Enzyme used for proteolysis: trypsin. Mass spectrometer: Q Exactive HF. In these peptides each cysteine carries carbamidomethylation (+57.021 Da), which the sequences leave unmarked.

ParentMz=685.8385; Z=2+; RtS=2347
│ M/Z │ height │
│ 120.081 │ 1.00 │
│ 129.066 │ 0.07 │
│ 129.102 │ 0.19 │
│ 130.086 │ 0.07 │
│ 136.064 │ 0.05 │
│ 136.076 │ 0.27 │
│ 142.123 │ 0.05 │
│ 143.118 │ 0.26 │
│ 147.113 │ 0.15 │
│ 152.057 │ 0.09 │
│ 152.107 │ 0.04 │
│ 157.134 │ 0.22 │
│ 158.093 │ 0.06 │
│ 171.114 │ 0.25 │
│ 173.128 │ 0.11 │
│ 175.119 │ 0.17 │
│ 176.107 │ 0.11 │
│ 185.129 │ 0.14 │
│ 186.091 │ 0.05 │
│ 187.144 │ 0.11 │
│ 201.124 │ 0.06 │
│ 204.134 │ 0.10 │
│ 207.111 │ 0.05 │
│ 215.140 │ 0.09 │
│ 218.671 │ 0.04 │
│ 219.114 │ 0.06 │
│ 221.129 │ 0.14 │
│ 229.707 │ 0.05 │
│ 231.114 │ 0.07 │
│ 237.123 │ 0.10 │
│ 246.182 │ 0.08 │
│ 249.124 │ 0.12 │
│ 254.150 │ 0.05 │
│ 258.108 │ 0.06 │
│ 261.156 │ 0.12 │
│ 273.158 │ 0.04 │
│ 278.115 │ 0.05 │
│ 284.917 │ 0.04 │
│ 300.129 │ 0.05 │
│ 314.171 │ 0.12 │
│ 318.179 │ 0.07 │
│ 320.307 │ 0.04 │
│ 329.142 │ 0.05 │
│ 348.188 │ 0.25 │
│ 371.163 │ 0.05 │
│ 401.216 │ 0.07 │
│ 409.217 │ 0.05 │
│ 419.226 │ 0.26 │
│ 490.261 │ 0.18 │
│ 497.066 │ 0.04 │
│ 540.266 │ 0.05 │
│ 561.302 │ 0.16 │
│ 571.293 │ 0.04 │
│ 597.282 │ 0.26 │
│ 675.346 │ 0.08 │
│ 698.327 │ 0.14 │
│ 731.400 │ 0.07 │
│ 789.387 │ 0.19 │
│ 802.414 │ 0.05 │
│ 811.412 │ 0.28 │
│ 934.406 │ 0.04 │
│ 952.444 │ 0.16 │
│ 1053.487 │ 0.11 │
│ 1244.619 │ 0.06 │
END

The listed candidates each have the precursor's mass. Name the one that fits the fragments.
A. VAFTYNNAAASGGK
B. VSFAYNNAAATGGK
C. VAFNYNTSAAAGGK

A
Ion matches (b and y): 13 for A, 3 for B and 7 for C.

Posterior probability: 99%
Ions assigned: 120.081: Imm-F; 129.102: y1-H2O; 130.086: y1-NH3; 136.076: Imm-Y; 143.118: a2; 147.113: y1; 171.114: b2; 204.134: y2; 219.114: int(AF); 221.129: int(FT-CO); 231.114: int(FT-H2O); 249.124: int(FT); 261.156: y3; 278.115: int(YN); 300.129: int(NNA); 318.179: b3; 348.188: y4; 401.216: b4-H2O; 419.226: b4; 490.261: y6; 561.302: y7; 675.346: y8; 789.387: y9; 952.444: b9; 1053.487: y11